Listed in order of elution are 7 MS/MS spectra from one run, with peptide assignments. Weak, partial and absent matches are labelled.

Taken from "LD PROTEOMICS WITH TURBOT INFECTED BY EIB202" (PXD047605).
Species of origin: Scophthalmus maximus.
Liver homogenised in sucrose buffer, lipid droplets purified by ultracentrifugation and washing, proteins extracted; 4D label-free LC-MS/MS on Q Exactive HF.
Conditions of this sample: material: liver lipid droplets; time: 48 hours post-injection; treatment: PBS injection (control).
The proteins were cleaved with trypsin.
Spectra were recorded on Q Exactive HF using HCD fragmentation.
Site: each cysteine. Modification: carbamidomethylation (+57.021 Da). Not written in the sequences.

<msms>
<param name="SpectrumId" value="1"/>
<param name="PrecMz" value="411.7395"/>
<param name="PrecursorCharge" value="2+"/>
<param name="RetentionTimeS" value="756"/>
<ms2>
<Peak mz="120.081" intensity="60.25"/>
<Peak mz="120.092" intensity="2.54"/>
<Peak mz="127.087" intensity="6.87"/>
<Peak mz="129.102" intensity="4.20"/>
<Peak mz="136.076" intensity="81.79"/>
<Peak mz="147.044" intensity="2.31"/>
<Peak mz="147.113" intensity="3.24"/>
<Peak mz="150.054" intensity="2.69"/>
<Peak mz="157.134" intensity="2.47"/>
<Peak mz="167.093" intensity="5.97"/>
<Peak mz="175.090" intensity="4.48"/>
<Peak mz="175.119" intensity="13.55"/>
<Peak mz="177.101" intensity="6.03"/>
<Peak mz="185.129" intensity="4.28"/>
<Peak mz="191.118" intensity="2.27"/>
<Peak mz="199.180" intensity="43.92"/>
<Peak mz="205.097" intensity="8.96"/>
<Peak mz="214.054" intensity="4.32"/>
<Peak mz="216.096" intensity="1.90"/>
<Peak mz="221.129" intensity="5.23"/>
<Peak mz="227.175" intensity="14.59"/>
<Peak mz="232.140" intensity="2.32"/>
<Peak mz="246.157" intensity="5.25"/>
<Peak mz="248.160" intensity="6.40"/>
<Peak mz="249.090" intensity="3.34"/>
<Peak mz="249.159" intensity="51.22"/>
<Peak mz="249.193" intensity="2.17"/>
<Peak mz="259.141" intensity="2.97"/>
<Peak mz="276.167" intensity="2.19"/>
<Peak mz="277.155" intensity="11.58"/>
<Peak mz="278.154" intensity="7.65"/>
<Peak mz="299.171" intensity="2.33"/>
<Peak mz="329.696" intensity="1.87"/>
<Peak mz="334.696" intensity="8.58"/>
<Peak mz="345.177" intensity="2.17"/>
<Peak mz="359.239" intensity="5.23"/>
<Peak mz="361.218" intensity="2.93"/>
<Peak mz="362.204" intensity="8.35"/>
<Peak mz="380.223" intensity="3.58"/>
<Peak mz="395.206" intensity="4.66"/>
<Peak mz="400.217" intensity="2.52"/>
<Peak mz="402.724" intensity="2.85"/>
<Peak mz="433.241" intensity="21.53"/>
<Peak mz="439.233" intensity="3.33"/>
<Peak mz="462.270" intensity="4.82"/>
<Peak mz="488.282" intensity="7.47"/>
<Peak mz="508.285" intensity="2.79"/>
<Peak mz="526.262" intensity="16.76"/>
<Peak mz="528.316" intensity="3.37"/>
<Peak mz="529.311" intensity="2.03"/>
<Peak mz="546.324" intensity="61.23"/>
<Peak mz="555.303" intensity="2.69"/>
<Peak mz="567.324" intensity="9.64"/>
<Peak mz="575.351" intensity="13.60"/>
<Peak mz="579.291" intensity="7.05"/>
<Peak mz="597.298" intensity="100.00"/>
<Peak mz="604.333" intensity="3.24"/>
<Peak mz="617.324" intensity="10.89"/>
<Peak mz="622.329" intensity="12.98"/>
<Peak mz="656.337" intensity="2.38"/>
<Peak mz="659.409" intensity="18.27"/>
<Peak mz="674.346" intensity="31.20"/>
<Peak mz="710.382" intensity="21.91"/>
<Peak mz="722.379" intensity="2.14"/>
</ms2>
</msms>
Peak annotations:
ion	m/z
y1 +K	147.113
y2 +T	248.160
y3 +N	362.204
y4 +A	433.241
y5 +I	546.324
y6 +L	659.409
b2 +YL	277.155
y1-H2O	129.102
y3-NH3	345.177
y5-H2O	528.316
b2-H2O	259.141
a2	249.159
internal-IAN	299.171
internal-IANT	400.217
immonium Y	136.076
Likeliest peptide: YLIANTK
Estimated probability: 98%
Precursor mass error: -0.3 ppm
Explained intensity: 36%
Neutral mass: 821.464 Da
Residues whose order the peaks leave open: none
Apparently also in the isolation window: LLASYTR, charge 2, m/z 412.24; its peaks: y1 175.119, b2 227.175, y2 276.167, y3 439.233, y4 526.262, y5 597.298, y6 710.382

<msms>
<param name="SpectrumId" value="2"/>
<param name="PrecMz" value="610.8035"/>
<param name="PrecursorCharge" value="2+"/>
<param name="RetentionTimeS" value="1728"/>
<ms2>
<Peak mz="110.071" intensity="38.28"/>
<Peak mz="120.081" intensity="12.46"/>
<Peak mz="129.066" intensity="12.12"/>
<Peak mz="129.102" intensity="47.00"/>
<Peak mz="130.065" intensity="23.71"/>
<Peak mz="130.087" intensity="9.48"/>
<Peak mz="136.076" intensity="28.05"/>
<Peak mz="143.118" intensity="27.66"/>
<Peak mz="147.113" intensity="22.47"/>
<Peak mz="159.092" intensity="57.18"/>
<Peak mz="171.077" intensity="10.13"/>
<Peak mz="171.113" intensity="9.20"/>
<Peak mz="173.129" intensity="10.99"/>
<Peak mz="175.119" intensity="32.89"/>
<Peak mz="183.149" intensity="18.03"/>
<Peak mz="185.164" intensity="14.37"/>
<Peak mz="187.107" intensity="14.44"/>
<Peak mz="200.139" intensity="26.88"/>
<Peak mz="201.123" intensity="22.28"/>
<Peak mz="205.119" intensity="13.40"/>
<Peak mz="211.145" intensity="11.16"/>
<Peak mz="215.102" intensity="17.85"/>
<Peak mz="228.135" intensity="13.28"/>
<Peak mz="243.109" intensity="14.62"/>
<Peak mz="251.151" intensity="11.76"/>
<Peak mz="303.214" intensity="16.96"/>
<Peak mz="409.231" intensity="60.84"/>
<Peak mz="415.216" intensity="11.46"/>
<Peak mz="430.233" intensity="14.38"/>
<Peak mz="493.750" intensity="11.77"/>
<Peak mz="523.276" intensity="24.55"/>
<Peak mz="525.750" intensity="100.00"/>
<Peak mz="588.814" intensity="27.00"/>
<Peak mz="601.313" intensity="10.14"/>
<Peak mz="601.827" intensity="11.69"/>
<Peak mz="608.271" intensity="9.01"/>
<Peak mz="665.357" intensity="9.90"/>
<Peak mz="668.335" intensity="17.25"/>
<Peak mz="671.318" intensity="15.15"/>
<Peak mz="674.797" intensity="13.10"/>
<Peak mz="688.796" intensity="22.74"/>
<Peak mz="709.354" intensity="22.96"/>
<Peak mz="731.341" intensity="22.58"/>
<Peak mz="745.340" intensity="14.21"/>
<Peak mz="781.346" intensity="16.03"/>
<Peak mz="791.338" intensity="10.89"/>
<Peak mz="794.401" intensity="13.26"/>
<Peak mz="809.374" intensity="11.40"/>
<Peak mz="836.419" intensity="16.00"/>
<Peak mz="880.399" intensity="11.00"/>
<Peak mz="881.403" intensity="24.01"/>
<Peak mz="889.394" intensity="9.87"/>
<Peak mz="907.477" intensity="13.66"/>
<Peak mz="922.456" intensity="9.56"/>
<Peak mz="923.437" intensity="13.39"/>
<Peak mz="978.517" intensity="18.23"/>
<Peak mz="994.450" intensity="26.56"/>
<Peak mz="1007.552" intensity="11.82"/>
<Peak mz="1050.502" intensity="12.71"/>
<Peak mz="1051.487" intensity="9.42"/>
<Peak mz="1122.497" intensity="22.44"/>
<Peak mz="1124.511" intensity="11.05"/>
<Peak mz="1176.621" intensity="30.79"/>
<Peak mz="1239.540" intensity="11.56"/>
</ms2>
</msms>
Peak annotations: none made
Likeliest peptide: unknown
Neutral mass: 1219.592 Da
Seems to contain ions of: AGNVLHDGWGDWNPHR, charge 3, m/z 610.95; its peaks: b2 129.066, y1 175.119, b3 243.109, y3 409.231, y4 523.276, y5 709.354, y7 881.403, b11 1122.497

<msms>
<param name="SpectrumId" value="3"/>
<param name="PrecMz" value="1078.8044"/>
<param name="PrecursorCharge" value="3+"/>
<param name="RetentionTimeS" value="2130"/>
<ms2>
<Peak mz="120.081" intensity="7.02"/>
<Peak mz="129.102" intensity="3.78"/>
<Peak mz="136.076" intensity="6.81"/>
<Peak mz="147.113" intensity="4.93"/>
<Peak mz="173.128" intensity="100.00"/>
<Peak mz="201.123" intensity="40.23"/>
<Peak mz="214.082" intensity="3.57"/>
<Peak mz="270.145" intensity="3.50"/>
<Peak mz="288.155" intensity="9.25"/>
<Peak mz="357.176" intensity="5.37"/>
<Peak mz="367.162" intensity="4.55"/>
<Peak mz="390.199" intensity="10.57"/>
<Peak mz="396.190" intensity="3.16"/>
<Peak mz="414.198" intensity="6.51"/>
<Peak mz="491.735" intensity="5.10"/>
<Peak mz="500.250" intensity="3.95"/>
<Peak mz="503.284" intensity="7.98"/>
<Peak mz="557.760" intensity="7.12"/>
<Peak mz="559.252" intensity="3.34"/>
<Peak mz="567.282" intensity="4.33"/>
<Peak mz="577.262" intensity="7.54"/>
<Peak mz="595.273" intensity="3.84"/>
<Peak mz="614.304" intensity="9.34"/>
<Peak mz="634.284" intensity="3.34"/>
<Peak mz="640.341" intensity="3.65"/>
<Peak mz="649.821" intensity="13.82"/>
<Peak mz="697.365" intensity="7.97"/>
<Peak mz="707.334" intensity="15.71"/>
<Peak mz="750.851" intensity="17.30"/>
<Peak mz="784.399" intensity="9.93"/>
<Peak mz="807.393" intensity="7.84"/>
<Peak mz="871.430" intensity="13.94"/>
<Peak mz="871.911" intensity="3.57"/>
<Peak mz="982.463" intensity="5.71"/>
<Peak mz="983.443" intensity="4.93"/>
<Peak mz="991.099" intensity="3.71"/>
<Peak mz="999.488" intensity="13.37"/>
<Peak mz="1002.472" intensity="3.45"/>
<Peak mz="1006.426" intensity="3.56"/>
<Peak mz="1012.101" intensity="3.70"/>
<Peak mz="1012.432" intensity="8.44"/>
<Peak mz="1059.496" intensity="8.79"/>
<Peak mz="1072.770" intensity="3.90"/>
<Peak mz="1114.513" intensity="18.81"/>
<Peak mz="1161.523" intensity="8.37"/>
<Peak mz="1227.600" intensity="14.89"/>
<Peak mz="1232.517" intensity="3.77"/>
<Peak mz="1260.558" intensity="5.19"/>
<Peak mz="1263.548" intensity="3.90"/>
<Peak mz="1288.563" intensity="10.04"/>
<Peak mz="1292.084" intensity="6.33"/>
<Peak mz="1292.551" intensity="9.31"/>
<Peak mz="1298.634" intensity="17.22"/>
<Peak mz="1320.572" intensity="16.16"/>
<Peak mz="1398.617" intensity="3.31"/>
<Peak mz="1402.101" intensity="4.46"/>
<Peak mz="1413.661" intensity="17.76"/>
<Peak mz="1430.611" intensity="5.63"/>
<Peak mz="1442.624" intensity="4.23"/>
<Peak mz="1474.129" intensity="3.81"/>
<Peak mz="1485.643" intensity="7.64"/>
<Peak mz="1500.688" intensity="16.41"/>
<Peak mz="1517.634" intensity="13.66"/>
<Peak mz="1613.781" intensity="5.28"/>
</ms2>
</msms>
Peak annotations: none made
Likeliest peptide: no reliable match
Neutral mass: 3233.391 Da

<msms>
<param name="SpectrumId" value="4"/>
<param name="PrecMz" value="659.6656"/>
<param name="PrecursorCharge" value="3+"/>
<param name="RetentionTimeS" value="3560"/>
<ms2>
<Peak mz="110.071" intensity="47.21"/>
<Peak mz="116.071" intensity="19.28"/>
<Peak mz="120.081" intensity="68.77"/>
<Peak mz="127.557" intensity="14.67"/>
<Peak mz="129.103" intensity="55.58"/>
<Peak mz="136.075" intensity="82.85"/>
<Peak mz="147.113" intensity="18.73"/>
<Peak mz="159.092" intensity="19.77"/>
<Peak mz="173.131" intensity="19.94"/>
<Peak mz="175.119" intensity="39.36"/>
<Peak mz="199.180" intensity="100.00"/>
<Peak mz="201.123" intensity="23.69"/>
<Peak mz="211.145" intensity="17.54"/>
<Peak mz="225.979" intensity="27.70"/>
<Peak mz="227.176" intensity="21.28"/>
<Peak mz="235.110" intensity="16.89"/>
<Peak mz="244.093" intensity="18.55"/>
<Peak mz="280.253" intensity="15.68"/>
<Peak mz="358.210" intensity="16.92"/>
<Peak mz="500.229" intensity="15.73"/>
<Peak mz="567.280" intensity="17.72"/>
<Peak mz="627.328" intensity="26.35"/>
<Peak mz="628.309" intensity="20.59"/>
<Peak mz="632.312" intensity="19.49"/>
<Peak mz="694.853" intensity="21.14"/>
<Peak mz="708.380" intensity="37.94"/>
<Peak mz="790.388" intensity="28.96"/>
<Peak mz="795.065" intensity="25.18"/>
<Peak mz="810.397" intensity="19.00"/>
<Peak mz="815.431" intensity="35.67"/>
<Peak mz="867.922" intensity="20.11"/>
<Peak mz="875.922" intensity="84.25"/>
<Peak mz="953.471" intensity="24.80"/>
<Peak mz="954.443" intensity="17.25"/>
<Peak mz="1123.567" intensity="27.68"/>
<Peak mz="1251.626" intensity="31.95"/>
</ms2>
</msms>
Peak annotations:
ion	m/z
y1 +R	175.119
y5	627.328
y6 +Y	790.388
y7 +Y	953.471
y9 +GI	1123.567
y10 +Q	1251.626
y11^2 +H	694.853
y15^2	875.922
b2 +LL	227.176
b7-H2O	708.380
a2	199.180
internal-SF	235.110
internal-SFHQ	500.229
immonium H	110.071
immonium F	120.081
immonium Y	136.075
Likeliest peptide: LLGASFHQGIYYGTFFR
Estimated probability: 85%
Other candidates: another sequence or form (prob. 15%)
Precursor mass error: -9.9 ppm
Explained intensity: 60%
Neutral mass: 1975.975 Da
Residues whose order the peaks leave open: G3-F6, G9-I10, G13-F16

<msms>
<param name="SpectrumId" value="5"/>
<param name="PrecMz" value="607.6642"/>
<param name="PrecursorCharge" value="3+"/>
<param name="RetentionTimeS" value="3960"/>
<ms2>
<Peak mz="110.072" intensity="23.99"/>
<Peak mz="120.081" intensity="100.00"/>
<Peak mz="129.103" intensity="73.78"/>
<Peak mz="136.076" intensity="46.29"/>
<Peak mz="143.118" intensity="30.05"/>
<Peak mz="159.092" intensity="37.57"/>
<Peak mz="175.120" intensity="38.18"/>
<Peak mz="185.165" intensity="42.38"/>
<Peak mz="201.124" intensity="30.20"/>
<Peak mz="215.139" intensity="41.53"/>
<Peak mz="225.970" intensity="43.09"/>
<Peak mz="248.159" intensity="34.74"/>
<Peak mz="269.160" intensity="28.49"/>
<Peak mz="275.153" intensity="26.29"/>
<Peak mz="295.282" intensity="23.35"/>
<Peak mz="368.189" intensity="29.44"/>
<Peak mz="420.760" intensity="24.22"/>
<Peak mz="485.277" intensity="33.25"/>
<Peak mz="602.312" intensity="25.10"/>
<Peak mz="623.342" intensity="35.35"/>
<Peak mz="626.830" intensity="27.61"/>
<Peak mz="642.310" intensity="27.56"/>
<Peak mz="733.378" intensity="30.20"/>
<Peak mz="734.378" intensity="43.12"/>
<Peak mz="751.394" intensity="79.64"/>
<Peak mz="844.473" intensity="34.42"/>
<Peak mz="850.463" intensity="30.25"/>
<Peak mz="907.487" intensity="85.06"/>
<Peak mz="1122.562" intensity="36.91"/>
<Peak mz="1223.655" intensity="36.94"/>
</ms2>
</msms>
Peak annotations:
ion	m/z
y2 +TK	248.159
y5 +DFL	623.342
y6 +Q	751.394
y7 +V	850.463
y8 +G	907.487
y10 +SQ	1122.562
b6	485.277
y1-H2O	129.103
y6-H2O	733.378
y6-NH3	734.378
b5-H2O	368.189
internal-SL	201.124
internal-IT	215.139
immonium F	120.081
Likeliest peptide: GGSLAVITSQGVQDFLTK
Estimated probability: 90%
Precursor mass error: +1.5 ppm
Explained intensity: 57%
Neutral mass: 1819.971 Da
Residues whose order the peaks leave open: G1-V6, I7-T8, S9-Q10, D14-L16, T17-K18

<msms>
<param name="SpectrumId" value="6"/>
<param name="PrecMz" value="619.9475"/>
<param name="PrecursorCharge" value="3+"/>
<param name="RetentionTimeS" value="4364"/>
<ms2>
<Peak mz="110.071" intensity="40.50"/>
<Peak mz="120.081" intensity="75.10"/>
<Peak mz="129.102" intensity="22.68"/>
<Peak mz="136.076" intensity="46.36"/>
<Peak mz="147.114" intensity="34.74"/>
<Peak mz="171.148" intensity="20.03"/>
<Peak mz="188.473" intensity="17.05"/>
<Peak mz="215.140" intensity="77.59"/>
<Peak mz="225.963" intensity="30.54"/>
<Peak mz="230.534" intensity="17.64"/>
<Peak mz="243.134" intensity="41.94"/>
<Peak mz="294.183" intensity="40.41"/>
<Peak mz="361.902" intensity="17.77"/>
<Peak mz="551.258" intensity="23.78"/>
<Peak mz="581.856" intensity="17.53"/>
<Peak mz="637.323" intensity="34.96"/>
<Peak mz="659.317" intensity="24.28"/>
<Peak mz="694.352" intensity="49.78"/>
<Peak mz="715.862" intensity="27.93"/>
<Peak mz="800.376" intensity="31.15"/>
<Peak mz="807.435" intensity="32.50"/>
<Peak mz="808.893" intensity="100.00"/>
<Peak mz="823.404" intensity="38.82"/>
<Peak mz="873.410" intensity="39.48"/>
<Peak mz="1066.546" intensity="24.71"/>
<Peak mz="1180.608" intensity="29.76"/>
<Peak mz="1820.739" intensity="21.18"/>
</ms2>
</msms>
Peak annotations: none made
Likeliest peptide: not identified
Neutral mass: 1856.821 Da

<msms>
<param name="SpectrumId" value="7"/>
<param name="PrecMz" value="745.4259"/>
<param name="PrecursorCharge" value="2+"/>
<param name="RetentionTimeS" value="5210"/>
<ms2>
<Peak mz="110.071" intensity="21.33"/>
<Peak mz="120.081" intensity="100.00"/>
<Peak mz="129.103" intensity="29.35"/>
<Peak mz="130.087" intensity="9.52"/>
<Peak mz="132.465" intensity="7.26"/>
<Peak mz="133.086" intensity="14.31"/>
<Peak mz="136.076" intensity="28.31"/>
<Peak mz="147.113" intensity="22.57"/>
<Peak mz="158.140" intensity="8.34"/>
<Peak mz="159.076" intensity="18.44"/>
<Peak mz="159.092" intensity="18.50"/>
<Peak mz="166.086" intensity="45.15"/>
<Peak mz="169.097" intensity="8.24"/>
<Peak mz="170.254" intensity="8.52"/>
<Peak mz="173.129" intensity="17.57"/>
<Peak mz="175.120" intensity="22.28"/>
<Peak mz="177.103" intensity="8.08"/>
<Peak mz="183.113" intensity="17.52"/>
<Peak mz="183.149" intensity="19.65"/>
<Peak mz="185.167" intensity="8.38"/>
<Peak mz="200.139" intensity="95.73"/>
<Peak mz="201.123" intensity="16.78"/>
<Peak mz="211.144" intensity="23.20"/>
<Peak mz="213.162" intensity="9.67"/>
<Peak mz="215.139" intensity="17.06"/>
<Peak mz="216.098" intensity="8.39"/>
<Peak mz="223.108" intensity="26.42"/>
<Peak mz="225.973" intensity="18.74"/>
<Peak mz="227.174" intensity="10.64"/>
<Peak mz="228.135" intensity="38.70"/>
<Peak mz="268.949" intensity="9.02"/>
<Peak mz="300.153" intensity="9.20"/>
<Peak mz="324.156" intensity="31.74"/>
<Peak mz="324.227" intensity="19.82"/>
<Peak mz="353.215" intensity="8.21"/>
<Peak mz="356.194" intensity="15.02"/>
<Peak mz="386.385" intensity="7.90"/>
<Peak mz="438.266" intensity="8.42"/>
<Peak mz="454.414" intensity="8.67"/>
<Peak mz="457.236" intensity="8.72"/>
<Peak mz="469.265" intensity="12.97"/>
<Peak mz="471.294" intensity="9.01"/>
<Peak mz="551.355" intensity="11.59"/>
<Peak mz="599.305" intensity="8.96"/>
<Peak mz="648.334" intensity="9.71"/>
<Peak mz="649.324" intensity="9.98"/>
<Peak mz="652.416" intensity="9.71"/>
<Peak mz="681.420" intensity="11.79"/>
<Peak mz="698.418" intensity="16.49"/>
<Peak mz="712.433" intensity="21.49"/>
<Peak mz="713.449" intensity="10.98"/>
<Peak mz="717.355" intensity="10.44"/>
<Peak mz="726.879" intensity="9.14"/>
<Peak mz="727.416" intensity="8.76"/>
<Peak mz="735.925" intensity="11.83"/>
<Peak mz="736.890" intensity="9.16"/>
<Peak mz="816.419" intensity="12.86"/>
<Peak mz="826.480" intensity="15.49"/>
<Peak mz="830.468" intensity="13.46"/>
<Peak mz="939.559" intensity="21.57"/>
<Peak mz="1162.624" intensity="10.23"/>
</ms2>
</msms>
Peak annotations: none made
Likeliest peptide: no confident match
Neutral mass: 1488.837 Da